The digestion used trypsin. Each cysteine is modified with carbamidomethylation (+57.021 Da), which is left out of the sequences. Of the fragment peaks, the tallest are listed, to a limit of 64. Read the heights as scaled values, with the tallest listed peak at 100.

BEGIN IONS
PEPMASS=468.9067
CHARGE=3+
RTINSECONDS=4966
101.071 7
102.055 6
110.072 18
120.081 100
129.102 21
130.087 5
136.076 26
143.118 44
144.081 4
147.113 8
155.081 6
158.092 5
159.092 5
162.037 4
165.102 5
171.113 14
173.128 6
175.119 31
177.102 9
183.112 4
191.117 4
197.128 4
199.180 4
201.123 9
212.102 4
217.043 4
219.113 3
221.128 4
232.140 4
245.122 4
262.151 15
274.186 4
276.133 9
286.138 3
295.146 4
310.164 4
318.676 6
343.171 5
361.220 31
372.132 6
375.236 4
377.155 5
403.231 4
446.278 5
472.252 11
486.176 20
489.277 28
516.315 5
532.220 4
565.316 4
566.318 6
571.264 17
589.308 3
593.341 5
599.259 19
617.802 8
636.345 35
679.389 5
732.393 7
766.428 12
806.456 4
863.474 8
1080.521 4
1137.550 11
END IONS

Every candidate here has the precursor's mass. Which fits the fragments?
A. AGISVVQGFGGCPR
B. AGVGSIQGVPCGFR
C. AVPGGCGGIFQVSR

C

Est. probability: 0.99
Assignments:
120.081,immonium F
143.118,a2
636.345,y5
175.119,y1
361.220,y3
489.277,y4
486.176,internal PGGCGG
599.259,b7
571.264,a7
262.151,y2
171.113,b2
472.252,y4-17
1137.550,y11
276.133,internal FQ
863.474,y8
617.802,y12^2
101.071,immonium Q
318.676,y5^2
372.132,internal PGGC
155.081,internal PG
158.092,y1-17
212.102,internal PGG
245.122,y2-17
806.456,y7
1080.521,y10
197.128,internal VP
310.164,y5-17^2